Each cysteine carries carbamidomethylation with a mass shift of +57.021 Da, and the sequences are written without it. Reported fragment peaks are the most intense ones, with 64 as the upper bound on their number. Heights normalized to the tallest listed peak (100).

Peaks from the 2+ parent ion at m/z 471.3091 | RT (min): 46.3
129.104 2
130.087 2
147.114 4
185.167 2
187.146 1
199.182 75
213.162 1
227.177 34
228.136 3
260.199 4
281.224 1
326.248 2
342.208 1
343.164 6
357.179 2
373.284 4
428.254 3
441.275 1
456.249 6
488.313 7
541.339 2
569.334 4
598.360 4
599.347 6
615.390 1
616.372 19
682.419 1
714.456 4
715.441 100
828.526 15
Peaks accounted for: 715.441 -> y6, 199.182 -> a2, 227.177 -> b2, 616.372 -> y5, 828.526 -> y7, 488.313 -> y4, 456.249 -> LVQN[Deamidated] internal, 343.164 -> VQN[Deamidated] internal, 599.347 -> y5-NH3, 147.114 -> y1, 373.284 -> y3, 260.199 -> y2, 569.334 -> b5, 228.136 -> VQ internal, 185.167 -> LV-CO internal, 129.104 -> y1-H2O, 130.087 -> y1-NH3, 357.179 -> QN[Deamidated]I internal, 541.339 -> a5, 326.248 -> b3, 213.162 -> LV internal, 342.208 -> N[Deamidated]IL internal, 682.419 -> b6
Putative peptide: LLVQN[Deamidated]ILK
Posterior probability: 0.99
Modifications: deamidation on N5; Molecular formula: C44H80N10O12; Monoisotopic mass: 940.5957 Da; Error: +8.4 ppm; Share of listed intensity explained: 95%; Cleavages seen: 7 of 7; Source protein: Ephexin-1 (NGEF, Q8N5V2); Protein's organism: Homo sapiens; Precursor neutral mass: 940.604 Da; Stretches of unproven order: none

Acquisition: Sample source (organism): Homo sapiens. The sample was digested using trypsin. Ion dissociation was performed by HCD.